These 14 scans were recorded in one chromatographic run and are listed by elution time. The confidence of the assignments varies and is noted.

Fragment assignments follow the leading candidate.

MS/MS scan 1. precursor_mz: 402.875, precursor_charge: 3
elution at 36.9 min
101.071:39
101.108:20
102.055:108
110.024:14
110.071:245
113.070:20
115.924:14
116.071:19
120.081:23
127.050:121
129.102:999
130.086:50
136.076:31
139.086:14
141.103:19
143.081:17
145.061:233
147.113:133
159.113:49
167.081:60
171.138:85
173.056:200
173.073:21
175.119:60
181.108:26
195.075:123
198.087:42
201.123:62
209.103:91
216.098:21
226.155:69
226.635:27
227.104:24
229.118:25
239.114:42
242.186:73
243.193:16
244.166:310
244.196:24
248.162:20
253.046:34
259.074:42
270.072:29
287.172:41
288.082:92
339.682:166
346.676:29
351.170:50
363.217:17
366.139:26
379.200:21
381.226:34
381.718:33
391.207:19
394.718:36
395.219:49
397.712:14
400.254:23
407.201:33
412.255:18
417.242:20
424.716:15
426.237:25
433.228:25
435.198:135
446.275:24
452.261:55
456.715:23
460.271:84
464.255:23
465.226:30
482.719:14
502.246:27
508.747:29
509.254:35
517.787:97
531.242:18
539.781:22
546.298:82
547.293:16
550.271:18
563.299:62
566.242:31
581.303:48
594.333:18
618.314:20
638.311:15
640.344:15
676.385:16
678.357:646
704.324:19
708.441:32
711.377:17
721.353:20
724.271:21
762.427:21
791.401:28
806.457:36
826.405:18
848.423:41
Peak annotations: 101.108 immonium K, 102.055 immonium E, 110.071 immonium H, 129.102 y1-H2O, 130.086 y1-NH3, 145.061 a2, 147.113 y1, 173.056 b2, 181.108 internal AH-CO, 201.123 internal DI-CO, 209.103 internal AH, 226.155 y2-H2O, 226.635 y4(2+), 227.104 internal PE, 229.118 internal DI, 242.186 internal IK, 244.166 y2, 270.072 b3-H2O, 288.082 b3, 339.682 y6(2+), 363.217 y3-H2O, 381.226 y3, 395.219 y7-NH3(2+), 426.237 internal KPEA, 435.198 internal PEAH, 452.261 y4, 460.271 y8(2+), 517.787 y9(2+), 546.298 y10(2+), 563.299 y5-H2O, 581.303 y5, 678.357 y6, 806.457 y7
Ranking:
1. DGDIKPEAHPK - 0.99
Monoisotopic mass: 1205.6041 Da; Bond coverage: 10 of 10; Peptide ends: one end was not made by the enzyme

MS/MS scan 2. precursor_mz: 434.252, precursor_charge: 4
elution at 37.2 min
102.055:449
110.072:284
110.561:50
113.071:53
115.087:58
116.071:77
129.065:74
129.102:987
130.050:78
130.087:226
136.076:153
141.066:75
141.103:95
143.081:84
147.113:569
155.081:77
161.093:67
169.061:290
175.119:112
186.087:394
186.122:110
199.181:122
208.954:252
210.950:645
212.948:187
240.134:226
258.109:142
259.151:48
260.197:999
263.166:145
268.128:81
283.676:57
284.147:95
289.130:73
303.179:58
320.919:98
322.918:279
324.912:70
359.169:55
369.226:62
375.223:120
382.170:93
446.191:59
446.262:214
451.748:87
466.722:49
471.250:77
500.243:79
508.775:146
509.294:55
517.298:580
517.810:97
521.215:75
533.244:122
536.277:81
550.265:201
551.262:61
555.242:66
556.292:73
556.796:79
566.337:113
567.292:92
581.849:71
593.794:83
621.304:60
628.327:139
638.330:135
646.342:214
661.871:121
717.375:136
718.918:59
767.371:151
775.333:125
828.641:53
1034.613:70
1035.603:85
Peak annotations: 110.072 immonium H, 129.102 y1-H2O, 130.087 y1-NH3, 147.113 y1, 169.061 b2-NH3, 186.087 b2, 283.676 y4(2+), 471.250 b9(2+), 509.294 y9-NH3(2+), 517.810 y9(2+), 566.337 y4, 581.849 y10(2+), 661.871 y11(2+), 1034.613 y9
Ranking:
1. GQILC[+57.0215]KPGSVKPH[+57.0215]KK - 0.35
2. GQILC[+57.0215]KPGSVKPHK[+57.0215]K - 0.35
3. none of these - 0.30
The fragments leave the site open.

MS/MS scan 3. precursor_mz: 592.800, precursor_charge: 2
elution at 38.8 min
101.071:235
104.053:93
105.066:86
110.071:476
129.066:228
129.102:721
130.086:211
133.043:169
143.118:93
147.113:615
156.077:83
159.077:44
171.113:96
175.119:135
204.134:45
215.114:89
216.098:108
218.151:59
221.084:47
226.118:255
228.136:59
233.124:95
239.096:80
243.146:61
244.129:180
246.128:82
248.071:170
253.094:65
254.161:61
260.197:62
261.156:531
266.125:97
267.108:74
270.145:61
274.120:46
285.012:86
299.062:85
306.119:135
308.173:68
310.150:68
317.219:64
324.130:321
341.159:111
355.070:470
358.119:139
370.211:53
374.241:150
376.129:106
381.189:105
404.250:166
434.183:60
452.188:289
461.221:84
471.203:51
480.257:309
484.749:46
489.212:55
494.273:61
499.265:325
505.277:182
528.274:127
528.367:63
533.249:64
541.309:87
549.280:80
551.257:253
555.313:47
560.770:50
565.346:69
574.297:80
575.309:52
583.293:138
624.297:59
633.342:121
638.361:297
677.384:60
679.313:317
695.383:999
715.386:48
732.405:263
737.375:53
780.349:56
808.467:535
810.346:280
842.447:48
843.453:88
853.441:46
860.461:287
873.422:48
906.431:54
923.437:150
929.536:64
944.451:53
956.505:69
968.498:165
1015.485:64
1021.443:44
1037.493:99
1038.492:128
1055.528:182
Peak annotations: 101.071 a2, 110.071 immonium H, 129.066 b2, 129.102 y1-H2O, 130.086 y1-NH3, 133.043 immonium C(cam), 147.113 y1, 216.098 b3, 260.197 y2, 317.219 y3, 358.119 b4-H2O, 376.129 b4, 404.250 y4, 461.221 a5, 471.203 b5-H2O, 484.749 y9(2+), 489.212 b5, 528.274 y10(2+), 541.309 y5, 583.293 parent-H2O(2+), 638.361 y6, 695.383 y7, 780.349 b8, 808.467 y8, 968.498 y9, 1055.528 y10
Ranking:
1. GASC[+57.0215]LGPHSGLK isolated at M+1 - 0.99
Monoisotopic mass: 1182.5815 Da; Bond coverage: 10 of 11

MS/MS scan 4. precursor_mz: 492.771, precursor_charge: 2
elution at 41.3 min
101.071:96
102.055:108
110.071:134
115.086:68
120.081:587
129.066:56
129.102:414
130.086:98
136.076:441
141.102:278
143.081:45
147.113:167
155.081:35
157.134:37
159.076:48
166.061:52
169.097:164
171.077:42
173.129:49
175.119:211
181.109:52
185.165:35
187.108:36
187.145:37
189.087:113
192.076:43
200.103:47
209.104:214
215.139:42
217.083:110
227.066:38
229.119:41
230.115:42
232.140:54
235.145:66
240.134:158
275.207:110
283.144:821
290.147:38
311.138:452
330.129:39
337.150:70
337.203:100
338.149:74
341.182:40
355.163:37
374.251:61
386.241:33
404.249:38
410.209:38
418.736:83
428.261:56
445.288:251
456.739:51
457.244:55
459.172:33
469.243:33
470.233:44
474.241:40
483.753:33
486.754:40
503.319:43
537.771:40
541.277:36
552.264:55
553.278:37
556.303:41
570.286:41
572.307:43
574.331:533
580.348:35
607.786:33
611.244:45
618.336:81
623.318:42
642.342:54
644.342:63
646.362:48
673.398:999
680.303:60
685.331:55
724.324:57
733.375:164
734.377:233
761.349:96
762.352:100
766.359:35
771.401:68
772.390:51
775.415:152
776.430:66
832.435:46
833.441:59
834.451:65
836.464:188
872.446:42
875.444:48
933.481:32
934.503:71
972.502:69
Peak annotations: 102.055 immonium E, 115.086 internal AA-CO, 120.081 immonium F, 136.076 immonium Y, 143.081 internal AA, 175.119 y1, 229.119 internal VE, 283.144 a2, 311.138 b2, 337.203 y6(2+), 374.251 y3, 410.209 b3, 418.736 y7(2+), 428.261 y4-NH3, 445.288 y4, 483.753 parent-NH3(2+), 574.331 y5, 673.398 y6, 836.464 y7
Ranking:
1. FYVEAAKR isolated at M+1 - 0.99
Monoisotopic mass: 982.5236 Da; Bond coverage: 6 of 7

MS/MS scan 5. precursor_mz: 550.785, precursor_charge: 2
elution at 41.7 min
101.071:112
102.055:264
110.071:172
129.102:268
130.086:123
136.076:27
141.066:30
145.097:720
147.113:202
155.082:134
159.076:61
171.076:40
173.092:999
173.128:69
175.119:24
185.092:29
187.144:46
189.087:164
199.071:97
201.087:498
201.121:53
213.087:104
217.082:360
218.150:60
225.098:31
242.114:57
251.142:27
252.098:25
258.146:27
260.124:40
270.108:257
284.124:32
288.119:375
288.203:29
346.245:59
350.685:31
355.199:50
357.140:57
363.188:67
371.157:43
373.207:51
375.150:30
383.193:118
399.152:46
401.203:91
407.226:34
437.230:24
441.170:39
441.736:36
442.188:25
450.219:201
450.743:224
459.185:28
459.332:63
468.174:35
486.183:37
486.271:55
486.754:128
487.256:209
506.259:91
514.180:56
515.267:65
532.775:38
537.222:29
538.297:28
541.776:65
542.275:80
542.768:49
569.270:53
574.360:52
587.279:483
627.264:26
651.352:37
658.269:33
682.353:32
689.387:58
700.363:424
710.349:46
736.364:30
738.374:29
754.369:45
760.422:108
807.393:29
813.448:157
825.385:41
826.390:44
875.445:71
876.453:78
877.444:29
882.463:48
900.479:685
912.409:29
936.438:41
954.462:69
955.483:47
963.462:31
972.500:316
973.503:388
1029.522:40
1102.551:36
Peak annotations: 102.055 immonium E, 110.071 immonium H, 129.102 y1-H2O, 130.086 y1-NH3, 147.113 y1, 173.092 a2, 173.128 internal SL-CO, 189.087 internal ES-CO, 199.071 internal ES-H2O, 201.087 b2, 201.121 internal SL, 217.082 internal ES, 225.098 internal HS, 258.146 y2-H2O, 260.124 a3, 270.108 b3-H2O, 288.119 b3, 350.685 y6(2+), 363.188 y3, 373.207 a4, 383.193 b4-H2O, 401.203 b4, 407.226 y7(2+), 441.170 internal HSSE, 441.736 y8-H2O(2+), 450.219 y4, 450.743 y8(2+), 506.259 y9-H2O(2+), 515.267 y9(2+), 541.776 parent-H2O(2+), 542.275 parent-NH3(2+), 569.270 y5-H2O, 587.279 y5, 651.352 b6, 682.353 y6-H2O, 700.363 y6, 738.374 b7, 807.393 b8-H2O, 813.448 y7, 882.463 y8-H2O, 900.479 y8, 936.438 b9-H2O, 954.462 b9, 1029.522 y9
Ranking:
1. AESLIHSSEK - 0.99
Monoisotopic mass: 1099.5510 Da; Bond coverage: 8 of 9; Peptide ends: one end was not made by the enzyme

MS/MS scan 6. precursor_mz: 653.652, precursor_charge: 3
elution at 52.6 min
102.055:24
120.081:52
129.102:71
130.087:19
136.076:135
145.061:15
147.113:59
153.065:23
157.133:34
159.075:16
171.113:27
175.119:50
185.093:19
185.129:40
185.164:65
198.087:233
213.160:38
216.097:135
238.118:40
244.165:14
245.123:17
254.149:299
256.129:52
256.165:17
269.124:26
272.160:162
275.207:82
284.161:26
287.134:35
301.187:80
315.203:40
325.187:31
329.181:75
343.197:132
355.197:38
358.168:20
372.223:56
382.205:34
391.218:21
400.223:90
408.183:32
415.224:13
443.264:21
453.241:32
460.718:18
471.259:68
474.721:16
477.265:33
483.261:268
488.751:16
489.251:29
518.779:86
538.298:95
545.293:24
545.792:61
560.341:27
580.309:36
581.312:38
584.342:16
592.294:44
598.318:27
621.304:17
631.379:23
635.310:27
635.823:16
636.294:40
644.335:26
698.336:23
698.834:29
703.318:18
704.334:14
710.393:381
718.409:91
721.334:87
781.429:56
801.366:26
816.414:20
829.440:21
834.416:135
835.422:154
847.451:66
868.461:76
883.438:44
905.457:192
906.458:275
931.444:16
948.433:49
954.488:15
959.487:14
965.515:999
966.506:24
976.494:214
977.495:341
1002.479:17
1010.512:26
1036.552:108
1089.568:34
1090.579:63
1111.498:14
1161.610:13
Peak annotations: 102.055 immonium E, 120.081 immonium F, 129.102 y1-H2O, 130.087 y1-NH3, 136.076 immonium Y, 147.113 y1, 171.113 a2, 272.160 y5-NH3(2+), 275.207 y2, 415.224 y8-H2O(2+), 474.721 b8(2+), 560.341 y5, 631.379 y6, 635.310 y11-NH3(2+), 718.409 y7, 801.366 b7, 829.440 y8-H2O, 847.451 y8, 948.433 b8, 1010.512 y9, 1111.498 b9
Ranking:
1. TPEKTDEFYESAGDLKK isolated at M+1 - 0.90
Monoisotopic mass: 1956.9317 Da; Bond coverage: 8 of 16

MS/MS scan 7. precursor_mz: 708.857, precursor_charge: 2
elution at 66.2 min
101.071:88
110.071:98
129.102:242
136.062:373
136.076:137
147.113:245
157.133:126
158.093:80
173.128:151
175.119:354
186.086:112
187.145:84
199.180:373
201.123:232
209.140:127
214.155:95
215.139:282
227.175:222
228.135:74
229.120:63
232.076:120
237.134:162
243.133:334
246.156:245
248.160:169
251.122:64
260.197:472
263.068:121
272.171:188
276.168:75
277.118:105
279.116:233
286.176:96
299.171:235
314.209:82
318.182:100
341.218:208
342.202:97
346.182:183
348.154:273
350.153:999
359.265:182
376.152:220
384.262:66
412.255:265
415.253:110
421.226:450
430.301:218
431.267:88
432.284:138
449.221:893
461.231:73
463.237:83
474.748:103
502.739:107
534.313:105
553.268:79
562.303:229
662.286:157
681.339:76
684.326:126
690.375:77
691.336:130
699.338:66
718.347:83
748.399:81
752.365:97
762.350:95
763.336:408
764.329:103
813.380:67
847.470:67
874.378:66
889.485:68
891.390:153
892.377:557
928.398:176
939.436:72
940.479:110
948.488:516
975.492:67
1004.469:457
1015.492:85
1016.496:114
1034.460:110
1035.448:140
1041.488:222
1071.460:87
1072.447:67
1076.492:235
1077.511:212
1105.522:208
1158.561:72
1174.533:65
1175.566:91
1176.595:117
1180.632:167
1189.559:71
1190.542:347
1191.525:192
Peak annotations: 158.093 y1-NH3, 175.119 y1, 199.180 a2, 227.175 b2, 341.218 b3, 346.182 y3, 384.262 a4, 412.255 b4, 662.286 y6, 763.336 y7, 892.377 y8, 1076.492 y10, 1190.542 y11
Ranking:
1. ILNALETSNN[+0.9840]GNR - 0.90
Monoisotopic mass: 1415.7005 Da; Bond coverage: 8 of 12

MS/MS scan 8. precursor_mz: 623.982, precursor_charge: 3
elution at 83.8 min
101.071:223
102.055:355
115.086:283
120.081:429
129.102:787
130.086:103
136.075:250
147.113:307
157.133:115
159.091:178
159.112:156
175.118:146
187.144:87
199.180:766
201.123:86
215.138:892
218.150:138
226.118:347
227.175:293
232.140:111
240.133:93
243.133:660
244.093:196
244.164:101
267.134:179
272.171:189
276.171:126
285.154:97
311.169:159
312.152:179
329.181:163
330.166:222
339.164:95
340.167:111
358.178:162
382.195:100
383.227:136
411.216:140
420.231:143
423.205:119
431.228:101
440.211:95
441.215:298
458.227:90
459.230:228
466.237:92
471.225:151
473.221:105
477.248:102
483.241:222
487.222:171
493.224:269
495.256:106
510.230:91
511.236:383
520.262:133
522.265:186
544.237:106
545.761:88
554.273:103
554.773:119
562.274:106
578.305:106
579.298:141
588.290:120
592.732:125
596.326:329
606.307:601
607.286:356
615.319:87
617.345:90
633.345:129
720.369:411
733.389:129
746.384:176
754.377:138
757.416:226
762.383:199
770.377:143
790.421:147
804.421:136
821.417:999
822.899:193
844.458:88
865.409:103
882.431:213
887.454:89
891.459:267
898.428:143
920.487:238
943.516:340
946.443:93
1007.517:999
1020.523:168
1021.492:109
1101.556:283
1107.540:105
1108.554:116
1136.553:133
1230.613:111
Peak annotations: 101.071 immonium Q, 102.055 immonium E, 120.081 immonium F, 129.102 y1-H2O, 130.086 y1-NH3, 136.075 immonium Y, 147.113 y1, 201.123 y2-NH3, 218.150 y2, 276.171 b2, 520.262 b4, 545.761 y9-NH3(2+), 554.273 y9(2+), 554.773 y9(2+) 13C, 633.345 b5, 754.377 y6, 762.383 b6, 865.409 y7-NH3, 882.431 y7, 1107.540 y9
Ranking:
1. KFPM[+15.9949]LEPQQEYMLAK isolated at M+1 - 0.80
2. none of these - 0.20

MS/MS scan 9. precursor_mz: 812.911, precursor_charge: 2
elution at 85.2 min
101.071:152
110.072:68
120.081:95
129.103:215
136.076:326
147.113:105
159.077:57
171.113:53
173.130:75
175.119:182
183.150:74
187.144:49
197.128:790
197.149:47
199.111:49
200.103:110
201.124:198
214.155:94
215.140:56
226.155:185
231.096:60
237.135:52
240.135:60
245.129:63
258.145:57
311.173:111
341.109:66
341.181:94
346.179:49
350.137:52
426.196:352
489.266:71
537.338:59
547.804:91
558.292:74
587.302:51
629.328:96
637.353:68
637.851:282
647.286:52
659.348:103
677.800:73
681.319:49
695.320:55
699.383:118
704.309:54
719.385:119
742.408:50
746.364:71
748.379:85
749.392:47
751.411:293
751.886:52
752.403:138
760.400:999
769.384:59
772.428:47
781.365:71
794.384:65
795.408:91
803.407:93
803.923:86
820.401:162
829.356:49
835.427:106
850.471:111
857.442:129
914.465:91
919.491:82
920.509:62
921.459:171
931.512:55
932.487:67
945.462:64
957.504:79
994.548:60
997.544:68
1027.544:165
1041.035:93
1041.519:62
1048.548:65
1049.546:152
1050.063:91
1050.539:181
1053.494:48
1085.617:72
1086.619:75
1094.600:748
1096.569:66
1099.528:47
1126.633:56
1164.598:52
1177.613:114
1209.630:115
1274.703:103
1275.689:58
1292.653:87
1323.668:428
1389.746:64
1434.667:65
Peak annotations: 120.081 immonium F, 136.076 immonium Y, 159.077 a2, 175.119 y1, 346.179 y3, 350.137 b3, 426.196 b7(2+), 637.353 y11(2+), 637.851 y11(2+) 13C, 659.348 y6, 772.428 y7, 803.407 parent-NH3(2+), 919.491 y8, 1048.548 y9, 1049.546 y9 13C
Ranking:
1. GEYPKEFIEALGNR isolated at M+2 - 0.60
2. none of these - 0.40

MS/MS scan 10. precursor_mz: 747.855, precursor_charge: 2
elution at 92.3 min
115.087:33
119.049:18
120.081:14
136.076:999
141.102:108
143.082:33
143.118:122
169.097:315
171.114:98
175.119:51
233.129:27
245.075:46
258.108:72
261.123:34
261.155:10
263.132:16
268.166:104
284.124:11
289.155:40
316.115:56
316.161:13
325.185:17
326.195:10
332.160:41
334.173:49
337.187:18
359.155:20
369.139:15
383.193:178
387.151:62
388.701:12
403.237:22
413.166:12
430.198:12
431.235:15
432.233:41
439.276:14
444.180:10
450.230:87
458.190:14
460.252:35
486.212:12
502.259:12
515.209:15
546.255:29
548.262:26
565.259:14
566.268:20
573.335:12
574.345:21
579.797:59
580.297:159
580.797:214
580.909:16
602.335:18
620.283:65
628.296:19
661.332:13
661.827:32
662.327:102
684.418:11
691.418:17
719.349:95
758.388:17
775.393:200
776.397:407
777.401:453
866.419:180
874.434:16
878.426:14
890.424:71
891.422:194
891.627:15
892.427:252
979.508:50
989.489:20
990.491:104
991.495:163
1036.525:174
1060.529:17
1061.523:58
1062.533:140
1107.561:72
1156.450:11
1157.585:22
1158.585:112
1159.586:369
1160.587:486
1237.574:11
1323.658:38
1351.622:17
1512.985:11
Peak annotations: 115.087 a2, 120.081 immonium F, 143.082 b2, 175.119 y1, 258.108 b3, 359.155 a4, 369.139 b4-H2O, 387.151 b4, 458.190 b5, 460.252 y4, 515.209 b6, 620.283 y5, 628.296 b7, 719.349 y6, 866.419 y7, 874.434 b9, 979.508 y8, 1036.525 y9, 1107.561 y10, 1351.622 y12
Ranking:
1. AADEAGLFVC[+57.0215]GIDR isolated at M+1 - 0.90
Monoisotopic mass: 1492.6980 Da; Bond coverage: 10 of 13

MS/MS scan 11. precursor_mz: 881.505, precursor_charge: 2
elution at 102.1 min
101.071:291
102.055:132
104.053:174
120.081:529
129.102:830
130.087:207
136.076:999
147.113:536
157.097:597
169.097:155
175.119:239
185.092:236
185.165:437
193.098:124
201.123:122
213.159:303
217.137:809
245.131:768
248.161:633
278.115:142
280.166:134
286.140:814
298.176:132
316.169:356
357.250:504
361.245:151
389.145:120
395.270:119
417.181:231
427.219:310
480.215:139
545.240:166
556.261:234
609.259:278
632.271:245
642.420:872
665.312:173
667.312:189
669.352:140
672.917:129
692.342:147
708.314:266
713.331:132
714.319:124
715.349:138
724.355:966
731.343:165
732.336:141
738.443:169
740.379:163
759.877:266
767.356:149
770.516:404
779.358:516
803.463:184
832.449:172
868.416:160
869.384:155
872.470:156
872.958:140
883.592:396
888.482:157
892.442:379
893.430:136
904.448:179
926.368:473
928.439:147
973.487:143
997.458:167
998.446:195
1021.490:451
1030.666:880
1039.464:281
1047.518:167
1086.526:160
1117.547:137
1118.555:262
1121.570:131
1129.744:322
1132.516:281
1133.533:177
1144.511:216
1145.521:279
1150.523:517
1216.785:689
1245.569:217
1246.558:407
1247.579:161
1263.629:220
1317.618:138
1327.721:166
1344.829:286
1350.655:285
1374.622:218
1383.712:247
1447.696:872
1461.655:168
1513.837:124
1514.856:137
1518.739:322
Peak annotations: 101.071 immonium Q, 102.055 immonium E, 104.053 immonium M, 120.081 immonium F, 129.102 a2, 130.087 y1-NH3, 147.113 y1, 157.097 b2, 248.161 y2, 286.140 b3, 361.245 y3, 417.181 b4, 545.240 b5, 632.271 b6, 642.420 y6, 672.917 y12(2+), 713.331 b7-H2O, 714.319 b7-NH3, 731.343 b7, 738.443 y13(2+), 770.516 y7, 883.592 y8, 973.487 b9-H2O, 1030.666 y9, 1129.744 y10, 1344.829 y12, 1513.837 b14
Ranking:
1. GVEMQSVFLKPLAITK isolated at M+1 - 0.99
Monoisotopic mass: 1759.9906 Da; Bond coverage: 12 of 15

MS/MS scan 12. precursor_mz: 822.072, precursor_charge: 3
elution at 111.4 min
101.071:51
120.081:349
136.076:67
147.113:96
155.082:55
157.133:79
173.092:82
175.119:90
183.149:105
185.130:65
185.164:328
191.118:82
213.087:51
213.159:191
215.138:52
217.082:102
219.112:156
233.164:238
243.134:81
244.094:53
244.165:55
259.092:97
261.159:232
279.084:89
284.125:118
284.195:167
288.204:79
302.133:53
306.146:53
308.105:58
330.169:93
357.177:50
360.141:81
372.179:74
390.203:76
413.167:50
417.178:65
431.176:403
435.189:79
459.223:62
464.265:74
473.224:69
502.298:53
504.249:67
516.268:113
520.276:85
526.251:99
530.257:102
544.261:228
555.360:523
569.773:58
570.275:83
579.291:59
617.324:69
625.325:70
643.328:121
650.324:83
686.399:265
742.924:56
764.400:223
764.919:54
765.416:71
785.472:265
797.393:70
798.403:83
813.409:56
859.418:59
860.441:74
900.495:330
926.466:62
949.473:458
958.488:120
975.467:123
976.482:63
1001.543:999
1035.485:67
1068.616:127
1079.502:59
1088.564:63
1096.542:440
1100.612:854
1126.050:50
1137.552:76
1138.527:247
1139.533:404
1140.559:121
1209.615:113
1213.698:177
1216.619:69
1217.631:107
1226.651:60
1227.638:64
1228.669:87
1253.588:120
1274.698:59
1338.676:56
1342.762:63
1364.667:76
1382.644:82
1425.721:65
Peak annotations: none made
Ranking: unidentified

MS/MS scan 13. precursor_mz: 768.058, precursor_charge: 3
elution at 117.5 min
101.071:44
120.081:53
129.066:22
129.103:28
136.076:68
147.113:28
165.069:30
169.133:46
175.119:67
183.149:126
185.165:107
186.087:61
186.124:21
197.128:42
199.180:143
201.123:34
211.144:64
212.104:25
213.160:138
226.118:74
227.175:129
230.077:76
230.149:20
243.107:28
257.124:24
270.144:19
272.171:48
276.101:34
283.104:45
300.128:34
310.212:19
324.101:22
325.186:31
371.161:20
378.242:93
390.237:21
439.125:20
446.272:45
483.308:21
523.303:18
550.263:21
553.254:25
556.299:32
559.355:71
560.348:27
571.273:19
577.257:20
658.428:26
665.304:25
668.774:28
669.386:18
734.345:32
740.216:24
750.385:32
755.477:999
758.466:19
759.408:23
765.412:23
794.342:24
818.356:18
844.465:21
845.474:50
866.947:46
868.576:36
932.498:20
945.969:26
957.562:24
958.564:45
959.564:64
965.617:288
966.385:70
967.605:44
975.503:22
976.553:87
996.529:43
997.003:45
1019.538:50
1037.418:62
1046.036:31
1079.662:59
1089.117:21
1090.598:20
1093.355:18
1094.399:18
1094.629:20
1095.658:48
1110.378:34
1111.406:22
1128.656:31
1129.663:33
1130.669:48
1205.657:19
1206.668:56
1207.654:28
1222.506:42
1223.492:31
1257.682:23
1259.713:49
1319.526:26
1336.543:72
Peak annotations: 101.071 immonium Q, 129.066 internal AG, 136.076 immonium Y, 169.133 internal PV-CO, 175.119 y1, 183.149 internal PL-CO, 185.165 internal VL-CO, 186.087 internal GQ, 197.128 internal PV, 199.180 a2, 201.123 internal LS, 211.144 internal PL, 212.104 internal NP, 213.160 internal VL, 227.175 b2, 243.107 internal QN, 257.124 internal AGQ, 300.128 internal GQN, 310.212 internal LPV, 324.101 internal YC[+57.0215], 325.186 internal NPL, 378.242 y7(2+), 390.237 b3, 439.125 internal YC[+57.0215]D, 446.272 y4, 483.308 y9(2+), 550.263 b4, 559.355 y5, 658.428 y6, 665.304 b5, 755.477 y7, 794.342 b6, 868.576 y8, 965.617 y9, 966.385 b8, 1037.418 b9, 1079.662 y10, 1222.506 b11, 1319.526 b12-NH3, 1336.543 b12
Ranking:
1. IIYC[+57.0215]DEGDAGQNPLPVLSAIR isolated at M+1 - 0.99
Monoisotopic mass: 2300.1471 Da; Bond coverage: 15 of 20

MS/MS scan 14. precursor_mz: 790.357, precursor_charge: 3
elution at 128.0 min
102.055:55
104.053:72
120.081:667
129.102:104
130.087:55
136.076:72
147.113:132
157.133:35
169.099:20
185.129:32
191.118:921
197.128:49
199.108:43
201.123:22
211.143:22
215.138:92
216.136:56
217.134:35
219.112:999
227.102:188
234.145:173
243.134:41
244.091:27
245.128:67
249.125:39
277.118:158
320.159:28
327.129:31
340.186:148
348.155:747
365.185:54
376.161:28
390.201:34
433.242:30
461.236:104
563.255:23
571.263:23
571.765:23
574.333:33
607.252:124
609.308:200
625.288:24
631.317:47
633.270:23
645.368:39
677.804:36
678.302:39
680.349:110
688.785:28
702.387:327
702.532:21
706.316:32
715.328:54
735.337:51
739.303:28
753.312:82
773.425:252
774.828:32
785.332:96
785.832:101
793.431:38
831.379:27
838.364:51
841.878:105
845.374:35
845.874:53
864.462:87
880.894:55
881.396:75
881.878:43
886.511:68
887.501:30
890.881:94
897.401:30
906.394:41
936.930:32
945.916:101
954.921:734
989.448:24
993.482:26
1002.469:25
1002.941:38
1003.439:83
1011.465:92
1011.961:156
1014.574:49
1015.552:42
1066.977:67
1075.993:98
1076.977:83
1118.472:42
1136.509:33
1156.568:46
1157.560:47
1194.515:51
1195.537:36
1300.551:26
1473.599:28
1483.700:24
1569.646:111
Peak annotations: 102.055 immonium E, 104.053 immonium M, 120.081 immonium F, 129.102 y1-H2O, 130.087 y1-NH3, 136.076 immonium Y, 147.113 y1, 157.133 internal AL-CO, 169.099 internal AP, 185.129 internal AL, 191.118 a2, 199.108 internal PE-CO, 211.143 internal LP, 215.138 internal EL-CO, 216.136 y2-H2O, 217.134 internal PF-CO, 219.112 b2, 227.102 internal PE, 234.145 y2, 243.134 internal EL, 245.128 internal PF, 249.125 internal FE-CO, 277.118 internal FE, 320.159 a3, 340.186 internal ELP, 348.155 b3, 365.185 y3, 390.201 internal FEL, 433.242 a4, 461.236 b4, 609.308 y5, 680.349 y6, 785.332 y13(2+), 785.832 y13(2+) 13C, 793.431 y7, 841.878 y14(2+), 864.462 y8, 906.394 y15(2+), 945.916 y16-H2O(2+), 954.921 y16(2+), 1002.469 y17-H2O(2+), 1002.941 y17-NH3(2+), 1003.439 y17-NH3(2+) 13C, 1011.465 y17(2+), 1011.961 y17(2+) 13C, 1066.977 y18-H2O(2+), 1075.993 y18(2+), 1156.568 y10, 1569.646 y13
Ranking:
1. AFELPELPYDYEALAPFMSK + a calcium ion in place of two protons (+37.947 Da) (site open) - 0.90

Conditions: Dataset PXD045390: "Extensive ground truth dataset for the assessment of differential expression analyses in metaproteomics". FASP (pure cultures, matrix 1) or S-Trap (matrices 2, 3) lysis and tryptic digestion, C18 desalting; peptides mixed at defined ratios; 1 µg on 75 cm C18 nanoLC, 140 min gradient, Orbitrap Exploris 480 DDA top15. The peptides come from proteins digested with trypsin. Acquisition details: instrument Orbitrap Exploris 480, fragmentation HCD.